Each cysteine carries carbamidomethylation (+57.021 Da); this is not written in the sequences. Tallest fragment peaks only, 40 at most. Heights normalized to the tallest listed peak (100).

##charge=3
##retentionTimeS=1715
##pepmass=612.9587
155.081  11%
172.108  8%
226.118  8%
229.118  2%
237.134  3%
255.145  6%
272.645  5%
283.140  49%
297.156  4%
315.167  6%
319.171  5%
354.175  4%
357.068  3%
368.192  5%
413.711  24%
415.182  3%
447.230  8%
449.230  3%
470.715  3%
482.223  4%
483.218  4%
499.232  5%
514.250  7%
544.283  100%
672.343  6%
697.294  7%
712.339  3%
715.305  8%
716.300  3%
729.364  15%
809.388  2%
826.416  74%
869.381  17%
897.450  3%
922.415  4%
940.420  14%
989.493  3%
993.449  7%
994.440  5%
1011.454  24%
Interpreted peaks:
- y(3) +GSR, 319.171
- y(5) +GA, 447.230
- y(6) +P, 544.283
- y(6)^2+, 272.645
- y(7) +Q, 672.343
- y(8) +G, 729.364
- y(9) +P, 826.416
- y(9)^2+, 413.711
- y(10) +A, 897.450
- y(10)^2+, 449.230
- b(5), 499.232
- b(7) +DT, 715.305
- b(9) +PG, 869.381
- b(10) +A, 940.420
- b(11) +A, 1011.454
- y(8)-17, 712.339
- y(9)-17, 809.388
- b(7)-18, 697.294
- b(10)-18, 922.415
- b(11)-18, 993.449
- int. PG, 155.081
- int. QP, 226.118
- int. PGQ, 283.140
- int. PGAA, 297.156
- int. APGQ, 354.175
- int. PAAQ, 368.192
- int. PAAQD, 483.218
Match: MPAAQDTPGAAPGQPGAGSR, 99%
Elemental formula: C75H121N25O27S
Matched intensity: 88%
Cleavages seen: 10 of 19
Source protein: Regulator of G-protein signaling 20 (RGS20, O76081)
Protein positions: 184-203
Taxon: Homo sapiens
Measured neutral mass: 1835.854 Da
Order taken from the database: M1-Q5, D6-T7, P8-G9, G16-A17, G18-R20

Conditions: The sample under study is from Homo sapiens. Dissociation method: HCD.